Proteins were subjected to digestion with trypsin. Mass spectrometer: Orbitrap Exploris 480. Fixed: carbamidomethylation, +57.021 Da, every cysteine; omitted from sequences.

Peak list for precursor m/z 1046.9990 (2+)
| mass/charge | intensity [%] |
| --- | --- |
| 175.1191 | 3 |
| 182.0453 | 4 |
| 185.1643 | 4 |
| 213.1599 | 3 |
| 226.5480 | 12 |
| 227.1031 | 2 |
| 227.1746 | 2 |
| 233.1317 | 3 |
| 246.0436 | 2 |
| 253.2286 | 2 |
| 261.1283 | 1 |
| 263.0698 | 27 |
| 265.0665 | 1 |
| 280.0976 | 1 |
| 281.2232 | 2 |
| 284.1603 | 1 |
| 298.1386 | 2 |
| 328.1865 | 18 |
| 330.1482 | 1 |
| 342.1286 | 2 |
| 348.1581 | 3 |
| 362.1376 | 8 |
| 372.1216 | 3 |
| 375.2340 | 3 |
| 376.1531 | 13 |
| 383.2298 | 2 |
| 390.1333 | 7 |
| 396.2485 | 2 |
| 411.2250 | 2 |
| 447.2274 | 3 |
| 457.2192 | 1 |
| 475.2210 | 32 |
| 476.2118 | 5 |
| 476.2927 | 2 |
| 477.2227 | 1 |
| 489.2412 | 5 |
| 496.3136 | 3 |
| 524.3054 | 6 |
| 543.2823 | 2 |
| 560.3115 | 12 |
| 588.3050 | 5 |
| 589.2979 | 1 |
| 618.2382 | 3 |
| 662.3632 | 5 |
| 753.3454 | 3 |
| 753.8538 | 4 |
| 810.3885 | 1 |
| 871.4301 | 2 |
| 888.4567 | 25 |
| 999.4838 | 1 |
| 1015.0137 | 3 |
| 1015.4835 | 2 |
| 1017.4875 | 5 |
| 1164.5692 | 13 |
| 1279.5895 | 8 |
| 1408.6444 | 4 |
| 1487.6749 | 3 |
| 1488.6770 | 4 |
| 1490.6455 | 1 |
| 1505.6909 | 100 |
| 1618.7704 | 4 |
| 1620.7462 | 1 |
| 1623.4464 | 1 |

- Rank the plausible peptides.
  LVDM[Oxidation]IPEDFEPEWTSLR (confidence 0.99)

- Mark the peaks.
  y1	175.1191
a2	185.1643
b2	213.1599
internal PE	227.1031
internal M[Oxidation]I-CO	233.1317
internal M[Oxidation]I	261.1283
internal DM[Oxidation]	263.0698
b3	328.1865
internal PED	342.1286
internal VDM[Oxidation]	362.1376
y3	375.2340
internal DM[Oxidation]I	376.1531
b4-CH4SO	411.2250
a4	447.2274
b4	475.2210
b5-CH4SO	524.3054
a5	560.3115
b5	588.3050
internal PEDFE	618.2382
y5	662.3632
y12(2+)	753.3454
y12(2+) iso1	753.8538
y7-NH3	871.4301
y7	888.4567
y8-H2O	999.4838
y8	1017.4875
y9	1164.5692
y10	1279.5895
y11	1408.6444
y12-H2O	1487.6749
y12-NH3	1488.6770
y12	1505.6909
y13	1618.7704